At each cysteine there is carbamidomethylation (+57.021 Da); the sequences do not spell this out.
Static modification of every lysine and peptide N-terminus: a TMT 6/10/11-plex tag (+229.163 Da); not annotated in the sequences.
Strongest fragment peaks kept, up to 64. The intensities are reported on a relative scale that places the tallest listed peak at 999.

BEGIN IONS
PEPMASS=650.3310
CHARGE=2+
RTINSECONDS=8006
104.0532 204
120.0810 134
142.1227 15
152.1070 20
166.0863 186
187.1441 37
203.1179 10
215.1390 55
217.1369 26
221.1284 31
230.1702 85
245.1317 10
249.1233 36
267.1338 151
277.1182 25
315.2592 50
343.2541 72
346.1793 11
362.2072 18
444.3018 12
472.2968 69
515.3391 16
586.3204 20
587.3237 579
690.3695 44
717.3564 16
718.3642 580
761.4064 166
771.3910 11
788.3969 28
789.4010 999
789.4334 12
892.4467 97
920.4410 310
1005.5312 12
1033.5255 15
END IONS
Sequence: IEDMAMLTF
Probability: 0.99
Competing matches: none found
Error: +1.6 ppm; Share of listed intensity explained: 95%; Bond coverage: 8 of 8; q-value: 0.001; Observed mass: 1298.647 Da; Peptide ends: one end was not made by the enzyme
Peak assignments: {"imm M": 104.0532, "imm F": 120.0810, "y1": 166.0863, "int. LT-CO": 187.1441, "int. LT": 215.1390, "int. ML-CO": 217.1369, "whole tag": 230.1702, "int. ML": 245.1317, "y2-H2O": 249.1233, "y2": 267.1338, "a1": 315.2592, "b1": 343.2541, "int. MLT": 346.1793, "y3-H2O": 362.2072, "a2": 444.3018, "b2": 472.2968, "b3": 587.3237, "a4": 690.3695, "b4": 718.3642, "a5": 761.4064, "b5-H2O": 771.3910, "b5": 789.4010, "a6": 892.4467, "b6": 920.4410, "a7": 1005.5312, "b7": 1033.5255}

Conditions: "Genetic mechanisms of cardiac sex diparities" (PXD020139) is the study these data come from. Sample from Mus musculus. The digest was prepared with trypsin. How were the spectra acquired? On Q Exactive HF, using HCD.